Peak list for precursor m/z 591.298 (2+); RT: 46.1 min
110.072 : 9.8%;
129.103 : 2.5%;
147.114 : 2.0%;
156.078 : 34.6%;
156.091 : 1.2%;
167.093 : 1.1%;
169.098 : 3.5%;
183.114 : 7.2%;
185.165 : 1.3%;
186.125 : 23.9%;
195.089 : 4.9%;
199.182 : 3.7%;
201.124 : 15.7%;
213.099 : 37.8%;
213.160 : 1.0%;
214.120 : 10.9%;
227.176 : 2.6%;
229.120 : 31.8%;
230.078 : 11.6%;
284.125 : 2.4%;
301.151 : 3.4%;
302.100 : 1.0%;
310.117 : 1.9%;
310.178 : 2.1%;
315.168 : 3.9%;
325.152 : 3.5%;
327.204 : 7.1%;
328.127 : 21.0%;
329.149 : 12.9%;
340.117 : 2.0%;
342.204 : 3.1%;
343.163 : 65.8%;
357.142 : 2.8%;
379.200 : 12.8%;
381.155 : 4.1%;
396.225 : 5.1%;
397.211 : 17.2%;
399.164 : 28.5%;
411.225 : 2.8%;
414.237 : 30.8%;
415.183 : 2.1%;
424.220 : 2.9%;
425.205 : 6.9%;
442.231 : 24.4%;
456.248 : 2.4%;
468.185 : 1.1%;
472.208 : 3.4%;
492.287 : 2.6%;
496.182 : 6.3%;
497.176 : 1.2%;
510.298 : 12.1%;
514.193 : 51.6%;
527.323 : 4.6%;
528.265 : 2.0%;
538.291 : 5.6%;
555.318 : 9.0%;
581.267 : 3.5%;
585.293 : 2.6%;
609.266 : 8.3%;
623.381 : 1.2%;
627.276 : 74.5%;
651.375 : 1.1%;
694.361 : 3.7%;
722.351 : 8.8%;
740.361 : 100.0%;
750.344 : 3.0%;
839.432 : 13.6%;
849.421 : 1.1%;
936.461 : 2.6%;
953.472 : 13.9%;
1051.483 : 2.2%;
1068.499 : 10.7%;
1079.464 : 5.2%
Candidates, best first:
1) LDNVLLDADGH (confident, 99%)
Modified residues: none
From protein: Protein kinase C zeta type (PRKCZ, Q05513)
Residues: 379-389
Measured neutral mass: 1180.581 Da
Order not shown by the fragments: none
Peak assignments: imm. H = 110.072, y1 = 156.078, int(VL-28) = 185.165, int(NV-28) = 186.125, y2-18 = 195.089, int(LL-28) = 199.182, a2 = 201.124, y2 = 213.099, int(VL) = 213.160, int(NV) = 214.120, int(LL) = 227.176, b2 = 229.120, int(DN) = 230.078, int(DAD) = 302.100, y3-18 = 310.117, a3 = 315.168, b3-18 = 325.152, int(NVL) = 327.204, y3 = 328.127, int(DNV) = 329.149, int(LLD) = 342.204, b3 = 343.163, y4-18 = 381.155, y4 = 399.164, a4 = 414.237, int(LDAD) = 415.183, b4-18 = 424.220, b4-17 = 425.205, b4 = 442.231, y5-18 = 496.182, y5 = 514.193, a5 = 527.323, b5-17 = 538.291, b5 = 555.318, y6-18 = 609.266, y6 = 627.276, b6-17 = 651.375, y7-18 = 722.351, y7 = 740.361, y8 = 839.432, y9 = 953.472, y10-17 = 1051.483, y10 = 1068.499

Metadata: The sample derives from Homo sapiens. The spectra were recorded with HCD fragmentation.